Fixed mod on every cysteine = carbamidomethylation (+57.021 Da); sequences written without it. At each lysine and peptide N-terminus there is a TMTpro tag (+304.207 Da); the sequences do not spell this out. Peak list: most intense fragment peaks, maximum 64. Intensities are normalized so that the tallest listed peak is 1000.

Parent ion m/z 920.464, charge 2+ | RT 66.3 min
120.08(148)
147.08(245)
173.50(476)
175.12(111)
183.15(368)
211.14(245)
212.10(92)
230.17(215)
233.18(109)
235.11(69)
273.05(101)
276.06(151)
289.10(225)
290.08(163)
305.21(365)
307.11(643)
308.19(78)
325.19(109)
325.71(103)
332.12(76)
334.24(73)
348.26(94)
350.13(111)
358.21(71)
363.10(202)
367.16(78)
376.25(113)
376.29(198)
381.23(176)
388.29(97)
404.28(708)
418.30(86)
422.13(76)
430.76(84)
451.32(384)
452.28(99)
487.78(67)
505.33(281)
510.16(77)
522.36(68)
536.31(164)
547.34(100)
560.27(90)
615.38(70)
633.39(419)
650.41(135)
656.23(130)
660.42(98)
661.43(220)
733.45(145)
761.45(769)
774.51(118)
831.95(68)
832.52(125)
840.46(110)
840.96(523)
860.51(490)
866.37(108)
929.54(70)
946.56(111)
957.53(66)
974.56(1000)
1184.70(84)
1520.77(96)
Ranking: {"VTQQVNPIFSDCQ": "99%"}
Elemental formula: C73[13C]7H127N19[15N]2O26S
Bonds covered: 10 of 12
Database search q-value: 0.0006
Source protein: GMP reductase (Gmpr2, A0A0G2JX25)
Residues: 336-348
Order not fixed by the main ion series: P7-I8, F9-S10
Assignments:
- b6, 974.56
- b4, 761.45
- b1, 404.28
- y2, 307.11
- b5, 860.51
- b3, 633.39
- internal PI-CO, 183.15
- tag ion, 305.21
- b2, 505.33
- internal PI, 211.14
- y1, 147.08
- y2-H2O, 289.10
- internal SDC, 363.10
- a1, 376.29
- y2-NH3, 290.08
- internal DC, 276.06
- imm(F), 120.08
- a4, 733.45
- y5, 656.23
- a5, 832.52
- a6, 946.56
- internal FSD, 350.13
- internal NPI, 325.19
- y7, 866.37
- internal NP, 212.10
- internal PIFSD, 560.27
- b8, 1184.70
- internal FSDC, 510.16
- internal FSD-H2O, 332.12
- y3, 422.13
- internal PIF, 358.21
- b3-H2O, 615.38
- internal FS, 235.11
- b6-NH3, 957.53

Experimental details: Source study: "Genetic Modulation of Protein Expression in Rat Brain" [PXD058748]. The origin of the sample is Rattus norvegicus. Sample conditions: material: whole brain. Peptides were generated by digestion with trypsin. Tandem mass spectra were obtained on Orbitrap Fusion by means of HCD fragmentation.